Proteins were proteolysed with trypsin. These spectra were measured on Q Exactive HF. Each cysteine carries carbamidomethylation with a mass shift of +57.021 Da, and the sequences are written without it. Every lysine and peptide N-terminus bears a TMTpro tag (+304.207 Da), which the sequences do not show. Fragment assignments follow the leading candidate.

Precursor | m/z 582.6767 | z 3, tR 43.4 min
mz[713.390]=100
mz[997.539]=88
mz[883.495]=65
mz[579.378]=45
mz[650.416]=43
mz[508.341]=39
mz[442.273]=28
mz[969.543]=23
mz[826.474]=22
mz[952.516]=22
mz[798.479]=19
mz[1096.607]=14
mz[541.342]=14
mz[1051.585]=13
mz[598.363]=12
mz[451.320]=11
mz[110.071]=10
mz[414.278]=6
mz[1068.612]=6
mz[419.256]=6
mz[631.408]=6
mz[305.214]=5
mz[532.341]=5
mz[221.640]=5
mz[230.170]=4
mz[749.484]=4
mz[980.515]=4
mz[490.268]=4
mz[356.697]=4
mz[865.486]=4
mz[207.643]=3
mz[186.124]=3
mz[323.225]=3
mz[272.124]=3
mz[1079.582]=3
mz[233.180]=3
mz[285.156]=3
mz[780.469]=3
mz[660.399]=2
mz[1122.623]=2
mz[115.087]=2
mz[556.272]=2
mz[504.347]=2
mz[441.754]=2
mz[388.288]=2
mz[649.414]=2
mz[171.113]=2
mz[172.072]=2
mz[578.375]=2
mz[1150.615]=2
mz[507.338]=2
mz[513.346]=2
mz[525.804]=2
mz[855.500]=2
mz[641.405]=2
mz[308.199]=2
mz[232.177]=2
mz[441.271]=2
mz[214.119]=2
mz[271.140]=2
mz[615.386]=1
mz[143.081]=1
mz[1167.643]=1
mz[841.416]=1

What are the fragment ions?
H immonium	110.071
int(AA-CO)	115.087
int(AA)	143.081
int(LG)	171.113
int(GN)	172.072
int(NV-CO)	186.124
int(NV)	214.119
b1++	221.640
int(GNV)	271.140
int(VGD)	272.124
int(LGN)	285.156
whole tag	305.214
a1	414.278
b1	442.273
y1	451.320
b7-H2O++	490.268
y2	508.341
a2	513.346
b2	541.342
y3	579.378
b3	598.363
y4	650.416
b4	713.390
y5	749.484
a5	798.479
b5	826.474
a6	855.500
b6-H2O	865.486
b6	883.495
a7	969.543
b7-NH3	980.515
b7	997.539
a8	1068.612
b8-NH3	1079.582
b8	1096.607
b9-NH3	1150.615
b9	1167.643

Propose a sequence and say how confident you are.
HVGDLGNVAAGK
ID confidence: 99%